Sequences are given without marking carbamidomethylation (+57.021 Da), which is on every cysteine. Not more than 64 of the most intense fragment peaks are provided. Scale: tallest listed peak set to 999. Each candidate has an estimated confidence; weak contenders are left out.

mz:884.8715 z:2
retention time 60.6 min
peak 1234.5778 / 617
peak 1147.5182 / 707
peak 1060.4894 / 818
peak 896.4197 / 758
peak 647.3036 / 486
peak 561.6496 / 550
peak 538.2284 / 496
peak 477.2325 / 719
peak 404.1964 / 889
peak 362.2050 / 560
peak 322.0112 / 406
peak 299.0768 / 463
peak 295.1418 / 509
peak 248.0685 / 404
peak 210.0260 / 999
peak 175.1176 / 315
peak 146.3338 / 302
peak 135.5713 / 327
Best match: SCTGESSENGLEDIDR
P(correct): 0.90
Formula: C67H109N21O33S
Calculated mass: 1767.7217 Da
Explained intensity: 32%
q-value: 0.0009
Species: Mus musculus
Precursor neutral mass: 1767.728 Da
Residues the ladder does not order: S1-C2, T3-E5, E8-L11, E12-D15
Identified fragments:
y1+	175.1176
y5+	647.3036
y9+	1060.4894
y10+	1147.5182
y11+	1234.5778
b2+	248.0685

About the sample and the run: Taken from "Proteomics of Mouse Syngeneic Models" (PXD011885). In terms of species, the sample is from Mus musculus. Recorded for this sample: strain: EMT6; tumor type: breast cancer; extract: membrane-enriched fraction. Peptides were produced with trypsin as the protease. Spectra were recorded on Q Exactive using HCD fragmentation.